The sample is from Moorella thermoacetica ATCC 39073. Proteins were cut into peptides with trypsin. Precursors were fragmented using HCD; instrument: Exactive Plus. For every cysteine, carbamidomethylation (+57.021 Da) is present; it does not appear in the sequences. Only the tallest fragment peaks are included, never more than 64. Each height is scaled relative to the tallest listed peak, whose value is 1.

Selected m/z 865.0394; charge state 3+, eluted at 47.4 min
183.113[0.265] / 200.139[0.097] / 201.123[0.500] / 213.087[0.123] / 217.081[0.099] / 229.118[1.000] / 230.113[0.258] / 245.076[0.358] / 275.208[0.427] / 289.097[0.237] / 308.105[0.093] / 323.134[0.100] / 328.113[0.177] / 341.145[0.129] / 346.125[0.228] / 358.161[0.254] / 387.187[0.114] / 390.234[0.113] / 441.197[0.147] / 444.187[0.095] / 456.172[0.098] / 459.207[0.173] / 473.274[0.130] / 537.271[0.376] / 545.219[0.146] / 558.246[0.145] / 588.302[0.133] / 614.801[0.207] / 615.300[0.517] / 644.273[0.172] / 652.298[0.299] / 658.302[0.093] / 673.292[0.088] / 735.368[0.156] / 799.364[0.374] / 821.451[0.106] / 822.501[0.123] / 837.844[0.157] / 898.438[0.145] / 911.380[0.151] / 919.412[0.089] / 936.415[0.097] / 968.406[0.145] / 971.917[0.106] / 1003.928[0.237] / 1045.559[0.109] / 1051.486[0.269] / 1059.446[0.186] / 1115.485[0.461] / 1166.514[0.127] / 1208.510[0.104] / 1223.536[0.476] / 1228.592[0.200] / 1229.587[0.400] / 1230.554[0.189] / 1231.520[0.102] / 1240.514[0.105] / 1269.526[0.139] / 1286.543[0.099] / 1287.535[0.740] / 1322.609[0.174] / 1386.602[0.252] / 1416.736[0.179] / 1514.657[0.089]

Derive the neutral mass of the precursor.
It is 2592.096 Da, since (m/z − 1.00728) × 3 gives that value.

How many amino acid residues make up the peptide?
The peptide has 22 residues.

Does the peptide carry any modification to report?
Yes. To report: deamidation on N13 and oxidation on M19.

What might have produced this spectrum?
IDETQANFCQVGN(+0.98)GCVFDM(+15.99)DKK (secure, 98%)

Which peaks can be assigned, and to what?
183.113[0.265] none / 200.139[0.097] none / 201.123[0.500] a2 / 213.087[0.123] none / 217.081[0.099] int. DE-CO / 229.118[1.000] b2 / 230.113[0.258] int. TQ / 245.076[0.358] int. DE / 275.208[0.427] y2 / 289.097[0.237] int. CQ / 308.105[0.093] int. FC / 323.134[0.100] none / 328.113[0.177] int. DET-H2O / 341.145[0.129] none / 346.125[0.228] int. DET / 358.161[0.254] b3 / 387.187[0.114] none / 390.234[0.113] y3 / 441.197[0.147] b4-H2O / 444.187[0.095] none / 456.172[0.098] none / 459.207[0.173] b4 / 473.274[0.130] y4-CH4SO / 537.271[0.376] y4 / 545.219[0.146] none / 558.246[0.145] y9^2+ / 588.302[0.133] y5-CH4SO / 614.801[0.207] none / 615.300[0.517] none / 644.273[0.172] y11^2+ / 652.298[0.299] y5 / 658.302[0.093] b6 / 673.292[0.088] none / 735.368[0.156] y6-CH4SO / 799.364[0.374] y6 / 821.451[0.106] none / 822.501[0.123] none / 837.844[0.157] y14^2+ / 898.438[0.145] y7 / 911.380[0.151] y15^2+ / 919.412[0.089] b8 / 936.415[0.097] none / 968.406[0.145] y16^2+ / 971.917[0.106] y17-CH4SO^2+ / 1003.928[0.237] y17^2+ / 1045.559[0.109] none / 1051.486[0.269] y9-CH4SO / 1059.446[0.186] y18-NH3^2+ / 1115.485[0.461] y9 / 1166.514[0.127] y10-CH4SO / 1208.510[0.104] y21-CH4SO^2+ / 1223.536[0.476] y11-CH4SO / 1228.592[0.200] none / 1229.587[0.400] none / 1230.554[0.189] none / 1231.520[0.102] y21-H2O^2+ / 1240.514[0.105] y21^2+ / 1269.526[0.139] y11-H2O / 1286.543[0.099] none / 1287.535[0.740] y11 / 1322.609[0.174] y12-CH4SO / 1386.602[0.252] y12 / 1416.736[0.179] none / 1514.657[0.089] y13